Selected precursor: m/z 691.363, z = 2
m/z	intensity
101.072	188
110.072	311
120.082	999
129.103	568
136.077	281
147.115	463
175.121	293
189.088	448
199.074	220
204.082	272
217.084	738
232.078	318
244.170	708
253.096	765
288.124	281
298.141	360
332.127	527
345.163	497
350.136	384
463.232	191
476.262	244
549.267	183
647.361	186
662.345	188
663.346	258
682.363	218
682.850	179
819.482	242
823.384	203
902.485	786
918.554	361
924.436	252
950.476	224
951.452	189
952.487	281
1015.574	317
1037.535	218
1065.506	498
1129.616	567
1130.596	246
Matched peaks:
  110.072 immonium H
  175.121 y1
  253.096 b2
  682.850 parent-NH3++
  1015.574 y8
  1129.616 y9
Peptide: DHNSNWNLLIR (0.60)
Neutral mass: 1380.711 Da

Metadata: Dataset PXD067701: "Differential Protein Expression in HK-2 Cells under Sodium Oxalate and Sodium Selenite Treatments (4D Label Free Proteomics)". The biological material was derived from Homo sapiens. Conditions of this sample: strain: HK-2; material: cells; treatment: sodium oxalate. Proteins were proteolysed with trypsin. Instrument used: Q Exactive. Fragmentation used: HCD.